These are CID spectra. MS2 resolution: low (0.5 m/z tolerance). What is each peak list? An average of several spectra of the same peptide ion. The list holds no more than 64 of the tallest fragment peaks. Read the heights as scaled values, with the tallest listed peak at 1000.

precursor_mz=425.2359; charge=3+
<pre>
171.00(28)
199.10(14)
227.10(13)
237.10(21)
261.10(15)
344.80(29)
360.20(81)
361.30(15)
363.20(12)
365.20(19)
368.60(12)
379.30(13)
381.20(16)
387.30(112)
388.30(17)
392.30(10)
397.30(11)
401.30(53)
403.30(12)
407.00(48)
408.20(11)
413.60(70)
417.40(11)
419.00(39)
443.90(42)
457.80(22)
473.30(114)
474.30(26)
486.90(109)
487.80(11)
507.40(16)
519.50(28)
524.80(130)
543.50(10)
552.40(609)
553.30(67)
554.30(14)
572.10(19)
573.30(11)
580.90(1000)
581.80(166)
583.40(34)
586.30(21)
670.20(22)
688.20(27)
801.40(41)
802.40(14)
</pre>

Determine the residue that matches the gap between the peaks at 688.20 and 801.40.
The distance between the peaks is 113.20, which fits the residue mass of leucine or isoleucine (L/I), 113.08.

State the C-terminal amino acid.
Lysine, K.

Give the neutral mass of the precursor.
By the relation M = (m/z − 1.00728) × 3, M is 1272.686 Da.

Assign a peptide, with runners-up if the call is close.
LGMDRDIIVNK
Estimated confidence: 0.99

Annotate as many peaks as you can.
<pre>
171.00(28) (b2)
199.10(14) (unknown)
227.10(13) (unknown)
237.10(21) (y4 2+)
261.10(15) (unknown)
344.80(29) (b6 2+)
360.20(81) (y3)
361.30(15) (y3 13C)
363.20(12) (unknown)
365.20(19) (unknown)
368.60(12) (unknown)
379.30(13) (unknown)
381.20(16) (unknown)
387.30(112) (unknown)
388.30(17) (unknown)
392.30(10) (unknown)
397.30(11) (unknown)
401.30(53) (b7 2+)
403.30(12) (unknown)
407.00(48) (unknown)
408.20(11) (unknown)
413.60(70) (unknown)
417.40(11) (unknown)
419.00(39) (unknown)
443.90(42) (unknown)
457.80(22) (b8 2+)
473.30(114) (y4)
474.30(26) (y4 13C)
486.90(109) (y8 2+)
487.80(11) (unknown)
507.40(16) (unknown)
519.50(28) (unknown)
524.80(130) (unknown)
543.50(10) (unknown)
552.40(609) (y9 2+)
553.30(67) (unknown)
554.30(14) (unknown)
572.10(19) (unknown)
573.30(11) (unknown)
580.90(1000) (y10 2+)
581.80(166) (unknown)
583.40(34) (unknown)
586.30(21) (y5)
670.20(22) (b6-H2O)
688.20(27) (b6)
801.40(41) (b7)
802.40(14) (b7 13C)
</pre>